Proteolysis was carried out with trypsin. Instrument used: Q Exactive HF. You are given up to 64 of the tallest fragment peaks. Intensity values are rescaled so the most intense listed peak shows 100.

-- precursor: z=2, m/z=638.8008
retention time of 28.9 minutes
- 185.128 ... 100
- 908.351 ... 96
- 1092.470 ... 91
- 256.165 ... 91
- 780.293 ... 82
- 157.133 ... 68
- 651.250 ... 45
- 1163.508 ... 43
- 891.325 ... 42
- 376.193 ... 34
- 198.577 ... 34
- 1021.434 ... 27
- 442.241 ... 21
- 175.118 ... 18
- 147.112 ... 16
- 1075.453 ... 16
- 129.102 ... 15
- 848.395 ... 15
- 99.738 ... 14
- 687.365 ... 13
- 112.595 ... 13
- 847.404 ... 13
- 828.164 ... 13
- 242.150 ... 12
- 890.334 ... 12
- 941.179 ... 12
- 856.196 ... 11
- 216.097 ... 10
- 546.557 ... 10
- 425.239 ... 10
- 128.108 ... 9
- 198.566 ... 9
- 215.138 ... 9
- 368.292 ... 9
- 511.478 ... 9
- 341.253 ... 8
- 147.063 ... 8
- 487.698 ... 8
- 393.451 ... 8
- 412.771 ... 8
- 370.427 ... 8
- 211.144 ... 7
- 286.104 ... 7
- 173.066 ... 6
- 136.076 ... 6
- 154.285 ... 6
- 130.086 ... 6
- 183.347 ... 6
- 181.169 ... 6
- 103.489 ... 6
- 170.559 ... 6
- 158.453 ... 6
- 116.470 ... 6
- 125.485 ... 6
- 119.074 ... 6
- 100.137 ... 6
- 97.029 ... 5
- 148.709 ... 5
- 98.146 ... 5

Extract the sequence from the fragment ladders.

Precursor at m/z 638.8008 and 2+, hence neutral mass 1275.587 Da.

y series, read from the C-terminus, beginning at water plus a proton (19.018):
y1 175.118: +156.100 = R
y3 376.193: +201.075 = a mass that would fit N + S
y5 651.250: +275.057 = a mass that would fit C(+57.02) + D
y6 780.293: +129.043 = E
y7 908.351: +128.058 = Q
y8 1021.434: +113.083 = L/I
y9 1092.470: +71.036 = A
y10 1163.508: +71.038 = A
Beyond the last y ion, up to the whole peptide (MH+): 113.09 = L/I

b-ion series, N-terminus onward, starting at 1.007 (a proton):
b2 185.128: +184.121 = a mass that would fit A + L/I
b3 256.165: +71.037 = A

Sequence with mass gaps: LAALQE[275.057][201.075]R. L is written for L/I.

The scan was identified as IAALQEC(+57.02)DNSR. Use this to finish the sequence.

C(+57.02)D weighs 275.058, for the gap of 275.057.
NS weighs 201.075, for the gap of 201.075.
Whole peptide: calculated 1275.588 Da, measured 1275.587.

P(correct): 0.99
Explained peaks: y1 (175.118); y3 (376.193); y5 (651.250); y6 (780.293); y7 (908.351); y8 (1021.434); y9 (1092.470); y10 (1163.508); b2 (185.128); b3 (256.165); y7-H2O (890.334); y7-NH3 (891.325); y9-NH3 (1075.453); a2 (157.133); internal LQ (242.150)